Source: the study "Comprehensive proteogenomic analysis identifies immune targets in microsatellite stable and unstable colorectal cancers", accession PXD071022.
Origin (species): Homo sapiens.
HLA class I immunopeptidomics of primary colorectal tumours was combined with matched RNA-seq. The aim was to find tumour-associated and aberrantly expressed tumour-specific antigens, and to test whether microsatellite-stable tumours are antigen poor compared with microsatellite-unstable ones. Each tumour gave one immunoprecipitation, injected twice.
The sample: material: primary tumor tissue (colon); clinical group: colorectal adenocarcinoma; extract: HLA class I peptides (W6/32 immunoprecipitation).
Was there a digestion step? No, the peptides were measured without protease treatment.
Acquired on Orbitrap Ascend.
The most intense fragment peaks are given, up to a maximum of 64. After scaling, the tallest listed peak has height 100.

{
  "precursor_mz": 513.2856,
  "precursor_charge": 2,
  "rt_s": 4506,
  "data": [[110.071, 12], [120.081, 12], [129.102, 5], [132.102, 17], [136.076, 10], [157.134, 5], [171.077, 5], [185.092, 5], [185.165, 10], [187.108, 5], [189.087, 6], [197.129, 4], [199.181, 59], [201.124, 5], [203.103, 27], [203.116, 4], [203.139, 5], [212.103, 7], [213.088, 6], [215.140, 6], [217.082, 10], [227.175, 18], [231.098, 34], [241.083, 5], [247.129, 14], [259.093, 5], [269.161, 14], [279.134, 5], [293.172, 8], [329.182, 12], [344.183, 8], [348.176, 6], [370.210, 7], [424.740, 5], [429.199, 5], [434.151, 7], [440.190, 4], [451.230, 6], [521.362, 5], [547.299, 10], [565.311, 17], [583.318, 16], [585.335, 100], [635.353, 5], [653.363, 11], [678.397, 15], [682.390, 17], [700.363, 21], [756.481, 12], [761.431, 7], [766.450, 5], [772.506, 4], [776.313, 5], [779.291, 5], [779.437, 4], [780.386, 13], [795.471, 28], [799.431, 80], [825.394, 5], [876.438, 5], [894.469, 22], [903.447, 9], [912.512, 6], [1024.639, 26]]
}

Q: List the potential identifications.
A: TELVNVTHL
ID confidence: 0.99
Other contenders: none

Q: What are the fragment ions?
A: 132.10 -> y1, 269.16 -> y2, 370.21 -> y3, 583.32 -> y5, 682.39 -> y6, 795.47 -> y7, 231.10 -> b2, 344.18 -> b3, 894.47 -> b8, 565.31 -> y5-18, 213.09 -> b2-18, 203.10 -> a2, 110.07 -> imm. H

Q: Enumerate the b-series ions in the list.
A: b2, b3 and b8.

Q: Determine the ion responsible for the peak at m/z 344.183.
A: Identity of m/z 344.183: b3 - the first 3 residues (TEL), charge 1+.

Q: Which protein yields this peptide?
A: Cyclin-dependent kinase 12 (CDK12, Q9NYV4), residues 460 to 468.

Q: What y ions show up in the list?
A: y1, y2, y3, y5, y6 and y7.